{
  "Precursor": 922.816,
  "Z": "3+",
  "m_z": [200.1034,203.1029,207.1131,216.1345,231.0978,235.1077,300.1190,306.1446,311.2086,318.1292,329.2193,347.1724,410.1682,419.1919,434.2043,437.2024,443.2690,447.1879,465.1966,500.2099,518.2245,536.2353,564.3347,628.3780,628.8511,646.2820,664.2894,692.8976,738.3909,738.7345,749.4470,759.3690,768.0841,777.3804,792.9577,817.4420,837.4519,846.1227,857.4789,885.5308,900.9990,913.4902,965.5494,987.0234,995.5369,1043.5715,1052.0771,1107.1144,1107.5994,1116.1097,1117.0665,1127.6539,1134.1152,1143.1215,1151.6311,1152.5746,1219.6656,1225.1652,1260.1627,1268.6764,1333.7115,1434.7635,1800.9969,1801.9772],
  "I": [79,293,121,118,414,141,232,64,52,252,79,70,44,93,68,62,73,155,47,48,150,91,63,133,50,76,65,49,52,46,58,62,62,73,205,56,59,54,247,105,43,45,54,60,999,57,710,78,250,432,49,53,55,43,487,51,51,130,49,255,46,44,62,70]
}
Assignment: TESFAQLFEESLKEIETRPGSIVR
Certainty: 0.99
Modifications: none
Calculated mass: 2765.4236 Da
Cleavages seen: 14 of 23
Observed mass: 2765.426 Da
Annotated peaks:
| m/z | ion |
|---|---|
| 995.5369 | y17++ |
| 1052.0771 | y18++ |
| 1151.6311 | y20++ |
| 1116.1097 | y19++ |
| 231.0978 | b2 |
| 203.1029 | a2 |
| 1268.6764 | y22++ |
| 318.1292 | b3 |
| 1107.5994 | y19-NH3++ |
| 857.4789 | y15++ |
| 300.1190 | b3-H2O |
| 792.9577 | y14++ |
| 447.1879 | b4-H2O |
| 518.2245 | b5-H2O |
| 235.1077 | int. SF |
| 628.3780 | y6 |
| 1225.1652 | y21++ |
| 207.1131 | int. SF-CO |
| 885.5308 | y8 |
| 536.2353 | b5 |
| 200.1034 | int. AQ |
| 329.2193 | int. SLK |
| 1107.1144 | y19-H2O++ |
| 646.2820 | b6-H2O |
| 777.3804 | b7 |
| 443.2690 | y8++ |
| 347.1724 | int. FAQ |
| 434.2043 | int. SFAQ |
| 664.2894 | b6 |
| 306.1446 | int. SFA |
| 564.3347 | y10++ |
| 759.3690 | b7-H2O |
| 437.2024 | a4 |
| 987.0234 | y17-NH3++ |
| 749.4470 | y13++ |
| 1043.5715 | y18-NH3++ |
| 846.1227 | y22+++ |
| 1127.6539 | y10 |
| 311.2086 | int. SLK-H2O |
| 628.8511 | y11++ |
| 692.8976 | y12++ |
| 1260.1627 | y22-NH3++ |
| 465.1966 | b4 |
| 913.4902 | y16-NH3++ |
| 1143.1215 | y20-NH3++ |

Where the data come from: Experimental condition: organism: microbial community (aerobic granular sludge); extract: cation exchange resin layer extraction, protein. The digesting enzyme was trypsin. The experiment used Q Exactive HF as its mass spectrometer.